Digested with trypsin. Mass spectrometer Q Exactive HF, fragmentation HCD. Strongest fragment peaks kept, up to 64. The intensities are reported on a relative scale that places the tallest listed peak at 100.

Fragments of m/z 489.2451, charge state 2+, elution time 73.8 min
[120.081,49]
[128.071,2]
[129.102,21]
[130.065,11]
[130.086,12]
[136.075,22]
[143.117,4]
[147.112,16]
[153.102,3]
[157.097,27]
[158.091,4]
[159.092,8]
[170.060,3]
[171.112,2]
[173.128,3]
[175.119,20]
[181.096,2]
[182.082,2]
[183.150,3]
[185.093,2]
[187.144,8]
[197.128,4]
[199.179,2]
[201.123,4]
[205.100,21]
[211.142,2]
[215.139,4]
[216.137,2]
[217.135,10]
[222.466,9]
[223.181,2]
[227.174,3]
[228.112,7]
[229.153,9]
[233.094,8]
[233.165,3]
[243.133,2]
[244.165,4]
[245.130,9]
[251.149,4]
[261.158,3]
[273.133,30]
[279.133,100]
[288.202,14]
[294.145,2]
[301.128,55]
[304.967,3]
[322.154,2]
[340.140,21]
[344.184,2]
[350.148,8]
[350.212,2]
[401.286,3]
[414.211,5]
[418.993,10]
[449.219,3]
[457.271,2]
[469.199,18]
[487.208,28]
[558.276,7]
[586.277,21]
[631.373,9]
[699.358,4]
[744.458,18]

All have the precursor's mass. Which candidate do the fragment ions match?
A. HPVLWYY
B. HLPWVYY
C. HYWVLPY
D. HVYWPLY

Chosen: C (HYWVLPY). Matches among the b and y ions: 1 for A, 2 for B, 6 for C and 2 for D.

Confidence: 0.90
Assigned peaks: y2 at 279.133 | b2 at 301.128 | a2 at 273.133 | b3 at 487.208 | imm(Y) at 136.075 | b4 at 586.277 | b3-H2O at 469.199 | imm(W) at 159.092 | internal YW at 350.148 | b5 at 699.358 | internal LP-CO at 183.150 | internal YWV at 449.219 | y1 at 182.082 | internal YW-CO at 322.154 | internal LP at 211.142